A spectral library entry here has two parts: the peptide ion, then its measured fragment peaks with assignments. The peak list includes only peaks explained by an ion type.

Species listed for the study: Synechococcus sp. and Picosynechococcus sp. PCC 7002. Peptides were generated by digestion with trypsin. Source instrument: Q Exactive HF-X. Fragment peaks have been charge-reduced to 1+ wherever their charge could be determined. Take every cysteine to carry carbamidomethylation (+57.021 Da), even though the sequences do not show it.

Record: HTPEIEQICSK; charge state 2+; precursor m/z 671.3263
211.118 191 a2
216.134 39 y2-H2O
227.101 117 internal-PE
234.145 128 y2
239.113 999 b2
340.187 68 internal-PEI
394.174 151 y3
507.260 86 y4
597.286 121 internal-PEIEQ
635.318 55 y5
662.325 187 p-H2O(2+)
710.372 81 internal-PEIEQI
764.366 90 y6
817.384 90 b7-H2O
877.441 70 y7
1103.538 814 y9
1204.595 62 y10
Assignment confidence: 99%